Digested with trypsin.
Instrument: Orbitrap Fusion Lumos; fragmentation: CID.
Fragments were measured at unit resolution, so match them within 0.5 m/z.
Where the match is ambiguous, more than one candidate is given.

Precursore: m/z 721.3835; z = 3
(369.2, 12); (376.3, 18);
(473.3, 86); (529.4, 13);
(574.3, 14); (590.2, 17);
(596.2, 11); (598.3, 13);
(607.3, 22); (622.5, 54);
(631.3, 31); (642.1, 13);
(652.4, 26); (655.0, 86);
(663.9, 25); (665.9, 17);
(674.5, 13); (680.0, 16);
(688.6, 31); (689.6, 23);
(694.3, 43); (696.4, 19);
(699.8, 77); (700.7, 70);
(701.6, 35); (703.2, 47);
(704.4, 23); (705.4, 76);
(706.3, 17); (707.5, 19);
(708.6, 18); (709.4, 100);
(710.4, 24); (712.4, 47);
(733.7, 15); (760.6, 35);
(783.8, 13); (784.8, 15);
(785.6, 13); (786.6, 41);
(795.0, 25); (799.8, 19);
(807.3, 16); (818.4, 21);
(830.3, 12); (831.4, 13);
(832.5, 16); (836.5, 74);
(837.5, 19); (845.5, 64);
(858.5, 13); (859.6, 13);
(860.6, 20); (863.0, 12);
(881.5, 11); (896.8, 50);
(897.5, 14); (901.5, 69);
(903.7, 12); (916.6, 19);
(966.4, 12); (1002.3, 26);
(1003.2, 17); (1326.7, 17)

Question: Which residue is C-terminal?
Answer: Residue: lysine (K).

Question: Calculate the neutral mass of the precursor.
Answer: The calculation (m/z − 1.00728) × 3 returns 2161.129 Da.

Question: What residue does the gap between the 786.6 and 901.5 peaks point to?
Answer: The two peaks differ by 114.9; this matches aspartate (D), residue mass 115.0.

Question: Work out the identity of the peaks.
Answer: 376.3 [y1 +K[TMT6plex]], 473.3 [y2 +P], 574.3 [y3 +T], 836.5 [y5 +DM[Oxidation]], 631.3 [y9 2+], 590.2 [b4], 786.6 [b6 +PV], 901.5 [b7 +D], 607.3 [b10 2+ +PNT], 1326.7 [b11 +I], 663.9 [b11 2+], 795.0 [b13 2+ +DM[Oxidation]], 845.5 [b14 2+ +T], 818.4 [y5-H2O], 655.0 [b11-H2O 2+], 712.4 [b12-H2O 2+], 837.5 [y5 M+1]

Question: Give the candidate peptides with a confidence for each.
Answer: [TMT6plex]-SVSSPVDPNTIDM[Oxidation]TPK[TMT6plex] (prob. 0.99)

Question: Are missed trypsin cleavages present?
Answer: None were missed.

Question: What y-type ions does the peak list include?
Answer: y1, y2, y3, y5 and y9.

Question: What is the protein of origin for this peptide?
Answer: Cytochrome P450 2B3 (Cyp2b3, P13107), residues 458 to 473.

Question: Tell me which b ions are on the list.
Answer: b4, b6, b7, b10, b11, b13 and b14.